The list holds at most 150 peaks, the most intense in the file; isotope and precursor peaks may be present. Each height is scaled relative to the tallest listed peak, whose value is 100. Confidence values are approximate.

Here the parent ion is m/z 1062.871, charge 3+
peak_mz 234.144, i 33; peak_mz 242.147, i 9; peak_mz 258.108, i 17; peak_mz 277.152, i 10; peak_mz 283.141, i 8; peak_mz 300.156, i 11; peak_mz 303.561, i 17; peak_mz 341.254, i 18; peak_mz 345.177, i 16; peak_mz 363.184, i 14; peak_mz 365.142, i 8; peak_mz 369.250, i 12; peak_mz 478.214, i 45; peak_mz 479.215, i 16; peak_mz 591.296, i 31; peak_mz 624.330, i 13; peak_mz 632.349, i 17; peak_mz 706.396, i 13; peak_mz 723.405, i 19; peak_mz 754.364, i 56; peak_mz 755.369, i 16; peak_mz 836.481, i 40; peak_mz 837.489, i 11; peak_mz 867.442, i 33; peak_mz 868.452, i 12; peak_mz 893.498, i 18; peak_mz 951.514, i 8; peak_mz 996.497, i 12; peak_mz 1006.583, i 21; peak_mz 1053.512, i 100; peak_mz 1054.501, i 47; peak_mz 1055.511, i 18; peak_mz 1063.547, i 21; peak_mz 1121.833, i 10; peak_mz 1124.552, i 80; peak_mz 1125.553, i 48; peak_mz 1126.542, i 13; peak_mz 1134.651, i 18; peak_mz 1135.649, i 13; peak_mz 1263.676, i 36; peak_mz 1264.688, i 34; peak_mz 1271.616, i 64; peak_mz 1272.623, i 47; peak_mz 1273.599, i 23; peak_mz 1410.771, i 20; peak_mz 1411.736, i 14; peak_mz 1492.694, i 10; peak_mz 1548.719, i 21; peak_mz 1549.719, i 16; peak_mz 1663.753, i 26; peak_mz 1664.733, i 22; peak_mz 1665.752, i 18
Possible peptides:
1. LVGVGPEALGLQEFLDGGYFAGELYLDESK	near certain, 99%
Intensity explained: 78%; Bonds covered: 20 of 29; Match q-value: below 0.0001; Protein: Prostamide/prostaglandin F synthase (PRXL2B, Q58CY6); Organism: Bos taurus
Peak identities:
234.144: y2
363.184: y3
478.214: y4
591.296: y5
754.364: y6
867.442: y7
996.497: y8
1053.512: y9
1124.552: y10
1271.616: y11
1548.719: y14
1663.753: y15
369.250: b4
723.405: b8
836.481: b9
893.498: b10
1006.583: b11
1134.651: b12
1263.676: b13
1410.771: b14
345.177: y3-H2O
341.254: a4
242.147: internal-LQ
258.108: internal-QE
277.152: internal-LY
300.156: internal-GEL
479.215: y4 iso1
755.369: y6 iso1
837.489: b9 iso1
868.452: y7 iso1
1125.553: y10 iso1
1135.649: b12 iso1
1264.688: b13 iso1
1272.623: y11 iso1
1549.719: y14 iso1

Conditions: The sample was prepared from Bos taurus. Experimental condition: strain: German Holstein; material: kidney cortex and medulla; medium: total mixed ration, 15% crude protein. Peptides were produced with trypsin as the protease. The mass spectrometer used for acquisition was Q Exactive HF.